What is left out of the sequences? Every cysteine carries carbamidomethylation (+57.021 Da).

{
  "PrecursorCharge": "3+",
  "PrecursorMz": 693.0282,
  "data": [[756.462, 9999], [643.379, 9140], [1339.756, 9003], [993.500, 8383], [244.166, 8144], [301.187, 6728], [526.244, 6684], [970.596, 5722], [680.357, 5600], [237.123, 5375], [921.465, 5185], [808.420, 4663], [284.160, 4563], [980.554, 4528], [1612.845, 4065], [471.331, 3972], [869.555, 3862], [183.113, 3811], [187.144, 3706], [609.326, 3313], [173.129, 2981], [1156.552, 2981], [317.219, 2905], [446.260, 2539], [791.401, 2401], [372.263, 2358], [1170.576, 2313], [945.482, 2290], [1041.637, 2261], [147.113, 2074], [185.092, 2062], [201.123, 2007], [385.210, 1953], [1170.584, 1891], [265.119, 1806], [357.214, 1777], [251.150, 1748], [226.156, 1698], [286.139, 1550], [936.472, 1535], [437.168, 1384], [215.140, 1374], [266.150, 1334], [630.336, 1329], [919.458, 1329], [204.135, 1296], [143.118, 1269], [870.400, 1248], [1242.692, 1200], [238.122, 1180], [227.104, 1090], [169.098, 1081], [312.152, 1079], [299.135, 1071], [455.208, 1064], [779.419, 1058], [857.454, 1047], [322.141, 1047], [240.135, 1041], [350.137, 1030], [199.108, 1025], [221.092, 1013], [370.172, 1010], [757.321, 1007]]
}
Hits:
1. VTTYGTDPSNATIIGDVKPK 90%
PTMs: none
Monoisotopic mass: 2076.0739 Da
Precursor mass error: -5.4 ppm
Backbone bonds with an ion: 13 of 19
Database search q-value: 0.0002
Peak labels: y1 at 147.113 | y2 at 244.166 | y3 at 372.263 | y4 at 471.331 | y6 at 643.379 | y7 at 756.462 | y8 at 869.555 | y9 at 970.596 | y10 at 1041.637 | y12 at 1242.692 | y13 at 1339.756 | y16 at 1612.845 | b2 at 201.123 | y2-H2O at 226.156 | b2-H2O at 183.113 | b3-H2O at 284.160 | a2 at 173.129 | int. PS at 185.092 | int. TI-CO at 187.144 | int. TI at 215.140 | int. YG at 221.092 | int. TY-CO at 237.123 | int. TY at 265.119 | int. IGD at 286.139 | int. PSN at 299.135 | int. TYG at 322.141 | int. PSNA at 370.172 | int. IGDV at 385.210 | int. YGTD at 437.168

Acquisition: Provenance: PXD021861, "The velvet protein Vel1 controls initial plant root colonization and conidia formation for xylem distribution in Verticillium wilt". The sample material stems from Verticillium dahliae JR2. Recorded for this sample: strain: JR2; material: mycelium; medium: potato dextrose medium; time: 72 h growth; extract: GFP-Trap affinity pull-down. Proteolysis: trypsin. Instrument for these spectra: Q Exactive HF. Fragments with a clear isotope pattern were recalculated as singly charged ions.